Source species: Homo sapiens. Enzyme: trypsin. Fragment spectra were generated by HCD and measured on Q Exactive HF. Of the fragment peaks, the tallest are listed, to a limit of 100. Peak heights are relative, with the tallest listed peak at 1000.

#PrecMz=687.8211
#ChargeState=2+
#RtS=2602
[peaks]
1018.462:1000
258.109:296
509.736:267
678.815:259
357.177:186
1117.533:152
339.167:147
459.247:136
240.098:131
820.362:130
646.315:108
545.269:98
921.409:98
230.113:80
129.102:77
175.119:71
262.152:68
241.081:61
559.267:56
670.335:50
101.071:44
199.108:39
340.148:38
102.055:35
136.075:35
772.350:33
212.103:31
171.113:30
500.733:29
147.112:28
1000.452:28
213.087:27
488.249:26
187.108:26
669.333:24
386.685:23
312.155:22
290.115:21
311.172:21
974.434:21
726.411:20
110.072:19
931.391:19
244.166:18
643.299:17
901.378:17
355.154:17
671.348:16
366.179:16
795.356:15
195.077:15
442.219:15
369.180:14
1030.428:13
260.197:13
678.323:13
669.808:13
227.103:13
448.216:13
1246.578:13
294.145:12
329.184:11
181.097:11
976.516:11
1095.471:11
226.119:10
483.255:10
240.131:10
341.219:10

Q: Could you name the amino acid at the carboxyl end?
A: R, that is, arginine.

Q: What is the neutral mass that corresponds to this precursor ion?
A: It is 1373.628 Da, since (m/z − 1.00728) × 2 gives that value.

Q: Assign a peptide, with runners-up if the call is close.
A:
1. QEVPTC[+71.0371]TGPESR 0.99

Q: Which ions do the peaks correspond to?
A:
1018.462 y9
258.109 b2
509.736 y9++
678.815 parent-H2O++
357.177 b3
1117.533 y10
339.167 b3-H2O
240.098 b2-H2O
820.362 y7
646.315 y6
545.269 y5
921.409 y8
230.113 a2
175.119 y1
262.152 y2
241.081 b2-NH3
559.267 y10++
101.071 a1
199.108 int(PT)
340.148 b3-NH3
102.055 imm. E
171.113 int(PT-CO)
500.733 y9-H2O++
1000.452 y9-H2O
488.249 y4
227.103 int(PE)
1246.578 y11
329.184 a3
181.097 int(PT-H2O)
1095.471 b10-H2O